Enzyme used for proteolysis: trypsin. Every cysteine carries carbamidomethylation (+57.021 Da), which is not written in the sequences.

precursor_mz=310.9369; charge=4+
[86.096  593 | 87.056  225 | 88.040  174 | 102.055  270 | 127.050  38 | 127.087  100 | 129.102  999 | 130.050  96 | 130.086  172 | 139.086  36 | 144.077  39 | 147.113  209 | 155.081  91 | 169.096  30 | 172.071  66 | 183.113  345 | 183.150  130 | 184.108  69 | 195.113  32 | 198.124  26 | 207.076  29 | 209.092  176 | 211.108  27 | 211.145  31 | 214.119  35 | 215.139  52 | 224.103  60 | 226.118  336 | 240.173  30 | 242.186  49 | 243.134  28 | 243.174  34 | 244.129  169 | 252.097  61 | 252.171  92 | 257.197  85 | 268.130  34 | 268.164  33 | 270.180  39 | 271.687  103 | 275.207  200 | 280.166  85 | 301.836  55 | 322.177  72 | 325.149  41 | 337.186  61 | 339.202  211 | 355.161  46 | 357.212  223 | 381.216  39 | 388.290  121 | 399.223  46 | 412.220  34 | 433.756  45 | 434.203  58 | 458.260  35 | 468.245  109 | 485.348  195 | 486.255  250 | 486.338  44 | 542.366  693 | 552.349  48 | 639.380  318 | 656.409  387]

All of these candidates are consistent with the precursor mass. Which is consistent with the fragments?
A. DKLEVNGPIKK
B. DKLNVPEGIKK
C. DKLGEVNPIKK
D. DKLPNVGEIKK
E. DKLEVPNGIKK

Which one? A, DKLEVNGPIKK. How many b and y ions does each candidate match? 11 for A, 5 for B, 7 for C, 5 for D and 7 for E.

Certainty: 0.99
Ion assignments: 129.102 -> y1-H2O | 542.366 -> y5 | 86.096 -> imm. L/I | 656.409 -> y6 | 226.118 -> b2-H2O | 639.380 -> y6-NH3 | 102.055 -> imm. E | 486.255 -> b4 | 87.056 -> imm. N | 357.212 -> b3 | 339.202 -> b3-H2O | 147.113 -> y1 | 275.207 -> y2 | 485.348 -> y4 | 88.040 -> a1 | 130.086 -> y1-NH3 | 244.129 -> b2 | 183.150 -> int. PI-CO | 388.290 -> y3 | 468.245 -> b4-H2O | 271.687 -> y5²⁺ | 127.087 -> int. GP-CO | 155.081 -> int. GP | 257.197 -> y2-H2O | 172.071 -> int. NG | 215.139 -> int. LE-CO | 242.186 -> int. KL | 433.756 -> y8-H2O²⁺ | 144.077 -> int. NG-CO | 214.119 -> int. VN | 458.260 -> a4 | 243.174 -> y4²⁺ | 268.164 -> int. GPI | 211.145 -> int. PI | 243.134 -> int. LE